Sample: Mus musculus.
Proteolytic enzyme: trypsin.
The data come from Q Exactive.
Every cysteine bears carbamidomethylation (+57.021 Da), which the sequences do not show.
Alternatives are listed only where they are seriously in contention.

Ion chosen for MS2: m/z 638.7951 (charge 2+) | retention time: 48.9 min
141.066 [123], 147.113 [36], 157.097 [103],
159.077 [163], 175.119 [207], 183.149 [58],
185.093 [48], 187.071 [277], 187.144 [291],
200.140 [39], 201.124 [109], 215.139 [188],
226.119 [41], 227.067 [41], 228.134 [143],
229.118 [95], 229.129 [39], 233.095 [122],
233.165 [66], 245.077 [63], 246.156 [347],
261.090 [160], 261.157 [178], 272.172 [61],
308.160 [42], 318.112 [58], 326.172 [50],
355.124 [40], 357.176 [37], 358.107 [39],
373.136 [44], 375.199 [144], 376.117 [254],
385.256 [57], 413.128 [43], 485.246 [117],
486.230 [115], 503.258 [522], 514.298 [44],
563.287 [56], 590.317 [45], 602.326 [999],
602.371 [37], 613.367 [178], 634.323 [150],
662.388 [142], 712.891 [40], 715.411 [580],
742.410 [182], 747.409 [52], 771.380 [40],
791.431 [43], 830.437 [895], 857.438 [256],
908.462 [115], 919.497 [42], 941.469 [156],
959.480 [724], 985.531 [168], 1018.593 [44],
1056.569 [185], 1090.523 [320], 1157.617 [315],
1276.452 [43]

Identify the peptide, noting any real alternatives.
* GEMEDIVQEAR: 99%

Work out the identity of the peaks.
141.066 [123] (?), 147.113 [36] (?), 157.097 [103] (?),
159.077 [163] (a2), 175.119 [207] (y1), 183.149 [58] (?),
185.093 [48] (?), 187.071 [277] (b2), 187.144 [291] (?),
200.140 [39] (int(VQ-CO)), 201.124 [109] (int(DI-CO)), 215.139 [188] (?),
226.119 [41] (?), 227.067 [41] (int(ED-H2O)), 228.134 [143] (int(VQ)),
229.118 [95] (int(DI)), 229.129 [39] (y2-NH3), 233.095 [122] (int(EM-CO)),
233.165 [66] (?), 245.077 [63] (int(ED)), 246.156 [347] (y2),
261.090 [160] (int(EM)), 261.157 [178] (?), 272.172 [61] (?),
308.160 [42] (?), 318.112 [58] (b3), 326.172 [50] (?),
355.124 [40] (?), 357.176 [37] (int(VQE)), 358.107 [39] (int(MED-H2O)),
373.136 [44] (?), 375.199 [144] (y3), 376.117 [254] (int(MED)),
385.256 [57] (?), 413.128 [43] (?), 485.246 [117] (y4-H2O),
486.230 [115] (y4-NH3), 503.258 [522] (y4), 514.298 [44] (?),
563.287 [56] (?), 590.317 [45] (?), 602.326 [999] (y5),
602.371 [37] (?), 613.367 [178] (?), 634.323 [150] (?),
662.388 [142] (?), 712.891 [40] (?), 715.411 [580] (y6),
742.410 [182] (?), 747.409 [52] (?), 771.380 [40] (?),
791.431 [43] (?), 830.437 [895] (y7), 857.438 [256] (?),
908.462 [115] (?), 919.497 [42] (?), 941.469 [156] (y8-H2O),
959.480 [724] (y8), 985.531 [168] (?), 1018.593 [44] (?),
1056.569 [185] (?), 1090.523 [320] (y9), 1157.617 [315] (?),
1276.452 [43] (?)

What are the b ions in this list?
b2 and b3.

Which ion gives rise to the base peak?
The ion at m/z 602.326 is y5, corresponding to the last 5 residues (VQEAR), charge 1+.

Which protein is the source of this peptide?
Myosin-2 (Myh2, G3UW82), residues 1746 to 1756 (shared; other genes: 2).